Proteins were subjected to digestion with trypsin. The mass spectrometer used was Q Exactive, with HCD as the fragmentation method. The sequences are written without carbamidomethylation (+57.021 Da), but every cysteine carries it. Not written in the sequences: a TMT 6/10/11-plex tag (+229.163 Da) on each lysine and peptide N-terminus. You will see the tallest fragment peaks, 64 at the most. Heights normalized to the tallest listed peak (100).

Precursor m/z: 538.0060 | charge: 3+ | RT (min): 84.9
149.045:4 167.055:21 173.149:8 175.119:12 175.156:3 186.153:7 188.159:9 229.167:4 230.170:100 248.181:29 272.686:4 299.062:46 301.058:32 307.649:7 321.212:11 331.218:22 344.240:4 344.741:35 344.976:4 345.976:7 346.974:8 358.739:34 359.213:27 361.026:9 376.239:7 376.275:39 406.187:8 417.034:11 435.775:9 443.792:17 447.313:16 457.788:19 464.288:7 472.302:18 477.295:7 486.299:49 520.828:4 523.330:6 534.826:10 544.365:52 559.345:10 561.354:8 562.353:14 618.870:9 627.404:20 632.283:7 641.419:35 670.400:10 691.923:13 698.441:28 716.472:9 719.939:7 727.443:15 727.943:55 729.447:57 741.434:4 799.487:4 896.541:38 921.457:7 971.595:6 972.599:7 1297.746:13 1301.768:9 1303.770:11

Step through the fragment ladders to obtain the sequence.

The precursor is at m/z 538.0060, its charge is 3+, and its neutral mass is 1610.996 Da.

y series, C-terminal end first, starting from the mass of water plus a proton (19.018):
y1 376.275: +357.257 = K(+229.16)
y2 447.313: +71.038 = A
y3 544.365: +97.052 = P
y4 641.419: +97.054 = P
y5 698.441: +57.022 = G
y6 799.487: +101.046 = T
y7 896.541: +97.054 = P
From the last y ion to the whole peptide (MH+): 715.46 = maybe E + K(+229.16), after taking off the terminal +229.16; order not shown

b ladder as read from the N-terminus, with a proton (1.007) as the base:
b1 359.213: +358.206 = E with the terminal +229.16
b2 716.472: +357.259 = K(+229.16)
b ion 971.595: +255.123 = a gap (residues unknown)

Answer: the peptide is EKPTGPPAK, with calculated mass 1610.996 Da.

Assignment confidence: 0.99
Labelled peaks:
  376.275 y1
  447.313 y2
  544.365 y3
  272.686 y3^2
  641.419 y4
  321.212 y4^2
  698.441 y5
  799.487 y6
  896.541 y7
  627.404 y8^2
  359.213 b1
  716.472 b2
  358.739 b2^2
  457.788 b4^2
  971.595 b5
  486.299 b5^2
  534.826 b6^2
  618.870 b8^2
  477.295 b5-H2O^2
  331.218 a1
  230.170 whole tag
  972.599 b5 M+1